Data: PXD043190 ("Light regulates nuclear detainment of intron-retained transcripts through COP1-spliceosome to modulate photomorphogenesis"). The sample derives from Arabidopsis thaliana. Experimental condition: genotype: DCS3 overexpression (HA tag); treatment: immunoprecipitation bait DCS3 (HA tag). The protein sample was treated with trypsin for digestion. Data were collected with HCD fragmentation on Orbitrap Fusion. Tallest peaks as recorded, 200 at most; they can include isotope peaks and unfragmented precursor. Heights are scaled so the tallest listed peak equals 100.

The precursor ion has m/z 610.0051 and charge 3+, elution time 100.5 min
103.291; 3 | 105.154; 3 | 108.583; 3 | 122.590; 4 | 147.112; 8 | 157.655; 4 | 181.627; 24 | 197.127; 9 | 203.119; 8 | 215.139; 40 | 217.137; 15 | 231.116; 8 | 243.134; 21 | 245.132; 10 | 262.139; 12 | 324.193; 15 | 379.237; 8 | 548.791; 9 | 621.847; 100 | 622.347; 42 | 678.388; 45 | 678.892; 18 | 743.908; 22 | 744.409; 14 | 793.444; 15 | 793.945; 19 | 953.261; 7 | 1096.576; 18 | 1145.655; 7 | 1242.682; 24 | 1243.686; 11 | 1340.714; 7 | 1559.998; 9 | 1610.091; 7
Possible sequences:
1. ELVMLPLQRPELFDK (prob. 0.90)
PTMs: none
Elemental formula: C84H138N20O23S
Precursor mass error: -1.6 ppm
Explained intensity: 77%
Stretches of unproven order: E1-L2, P6-F13
Peak labels:
- 147.112: y1+
- 215.139: a2+
- 217.137: int. ML-CO
- 231.116: int. VM
- 243.134: b2+
- 245.132: int. ML
- 262.139: y2+
- 324.193: b3-H2O+
- 621.847: y10++
- 622.347: y10++ isotope
- 678.388: y11++
- 678.892: y11++ isotope
- 743.908: y12++
- 744.409: y12++ isotope
- 793.444: y13++
- 793.945: y13++ isotope
- 1242.682: y10+
- 1243.686: y10+ isotope